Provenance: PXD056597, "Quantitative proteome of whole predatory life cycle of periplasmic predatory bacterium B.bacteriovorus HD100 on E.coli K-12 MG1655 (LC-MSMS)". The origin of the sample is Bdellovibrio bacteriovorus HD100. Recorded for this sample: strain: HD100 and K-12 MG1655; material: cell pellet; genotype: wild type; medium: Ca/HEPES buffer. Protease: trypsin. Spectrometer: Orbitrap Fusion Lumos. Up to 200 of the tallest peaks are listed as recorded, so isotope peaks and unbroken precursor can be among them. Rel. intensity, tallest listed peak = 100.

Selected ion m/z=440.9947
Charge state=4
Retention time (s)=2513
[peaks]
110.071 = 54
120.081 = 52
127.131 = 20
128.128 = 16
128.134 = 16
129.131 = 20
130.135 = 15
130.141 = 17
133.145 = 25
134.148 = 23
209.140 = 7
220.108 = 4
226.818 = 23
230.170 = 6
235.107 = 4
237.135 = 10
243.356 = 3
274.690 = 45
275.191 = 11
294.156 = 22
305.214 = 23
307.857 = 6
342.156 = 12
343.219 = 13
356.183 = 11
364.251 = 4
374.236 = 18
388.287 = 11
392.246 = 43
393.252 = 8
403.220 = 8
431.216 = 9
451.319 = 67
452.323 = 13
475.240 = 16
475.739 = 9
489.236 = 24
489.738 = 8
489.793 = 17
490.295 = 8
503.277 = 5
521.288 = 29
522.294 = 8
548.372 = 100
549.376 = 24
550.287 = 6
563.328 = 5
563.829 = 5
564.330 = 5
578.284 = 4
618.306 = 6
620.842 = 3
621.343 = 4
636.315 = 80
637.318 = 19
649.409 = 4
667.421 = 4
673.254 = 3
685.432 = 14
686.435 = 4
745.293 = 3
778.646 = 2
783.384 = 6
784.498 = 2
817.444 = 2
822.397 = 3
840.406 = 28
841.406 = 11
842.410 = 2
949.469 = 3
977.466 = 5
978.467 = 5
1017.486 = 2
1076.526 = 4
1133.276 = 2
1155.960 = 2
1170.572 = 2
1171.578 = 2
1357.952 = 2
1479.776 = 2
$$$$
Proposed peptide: [TMTpro]-SEDFGHVHPK[TMTpro], 99%
Modifications: a TMTpro tag on the N-terminus and a TMTpro tag on K10
Monoisotopic mass: 1759.9503 Da
Precursor mass error: -0.3 ppm
Share of listed intensity explained: 87%
Source protein: Cyclic nucleotide-binding domain-containing protein (Bd3374, Q6MI06)
Protein positions: 109-118
Order not shown by the fragments: none
Labelled peaks: 110.071 [immonium H]; 120.081 [immonium F]; 127.131 [reporter ion]; 128.128 [reporter ion]; 128.134 [reporter ion]; 129.131 [reporter ion]; 130.135 [reporter ion]; 130.141 [reporter ion]; 133.145 [reporter ion]; 134.148 [reporter ion]; 209.140 [HV-CO internal]; 237.135 [HV internal]; 274.690 [y2²⁺]; 275.191 [y2²⁺+i]; 294.156 [GHV internal]; 305.214 [intact tag]; 307.857 [y5³⁺]; 342.156 [FGH internal]; 343.219 [y3²⁺]; 364.251 [a1]; 392.246 [b1]; 393.252 [b1+i]; 431.216 [GHVH internal]; 451.319 [y1]; 452.323 [y1+i]; 489.236 [b6²⁺]; 489.738 [b6²⁺+i]; 489.793 [y6²⁺]; 490.295 [y6²⁺+i]; 503.277 [b2-H2O]; 521.288 [b2]; 522.294 [b2+i]; 548.372 [y2]; 549.376 [y2+i]; 563.328 [y7²⁺]; 563.829 [y7²⁺+i]; 564.330 [y7²⁺+2i]; 618.306 [b3-H2O]; 620.842 [y8²⁺]; 621.343 [y8²⁺+i]; 636.315 [b3]; 637.318 [b3+i]; 667.421 [y3-H2O]; 685.432 [y3]; 686.435 [y3+i]; 783.384 [b4]; 784.498 [y4]; 822.397 [b5-H2O]; 840.406 [b5]; 841.406 [b5+i]; 842.410 [b5+2i]; 949.469 [a6]; 977.466 [b6]; 978.467 [b6+i]; 1076.526 [b7]